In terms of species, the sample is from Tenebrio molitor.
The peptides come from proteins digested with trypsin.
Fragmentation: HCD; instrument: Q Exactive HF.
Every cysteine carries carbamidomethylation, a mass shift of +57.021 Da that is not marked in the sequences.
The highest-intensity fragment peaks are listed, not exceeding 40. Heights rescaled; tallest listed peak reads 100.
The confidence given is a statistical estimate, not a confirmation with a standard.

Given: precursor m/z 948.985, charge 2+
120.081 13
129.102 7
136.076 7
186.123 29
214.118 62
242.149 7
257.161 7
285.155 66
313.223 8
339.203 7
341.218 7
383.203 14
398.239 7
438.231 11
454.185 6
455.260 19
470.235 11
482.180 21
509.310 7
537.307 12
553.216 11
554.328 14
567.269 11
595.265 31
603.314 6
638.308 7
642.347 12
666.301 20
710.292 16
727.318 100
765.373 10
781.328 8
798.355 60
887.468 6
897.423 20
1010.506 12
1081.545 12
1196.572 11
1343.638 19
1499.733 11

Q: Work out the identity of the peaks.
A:
y3 +HIN: 383.203
y4 +S: 470.235
y6 +PC: 727.318
y7 +A: 798.355
y8 +V: 897.423
y9 +L: 1010.506
y10 +A: 1081.545
y11 +D: 1196.572
y12 +F: 1343.638
y14 +GV: 1499.733
b2 +NV: 214.118
b3 +A: 285.155
b4 +L: 398.239
b5 +G: 455.260
b6 +V: 554.328
b9 +FDA: 887.468
y6-NH3: 710.292
y7-NH3: 781.328
b5-NH3: 438.231
b6-NH3: 537.307
a2: 186.123
a3: 257.161
internal ALG: 242.149
internal VALG: 341.218
internal PCSH: 482.180
internal PCSHI: 595.265
immonium F: 120.081

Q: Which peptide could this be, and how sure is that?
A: NVALGVFDALVAPCSHIN (confidence 0.99)

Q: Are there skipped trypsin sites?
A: There are none.

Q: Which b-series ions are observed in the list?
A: b2, b3, b4, b5, b6 and b9.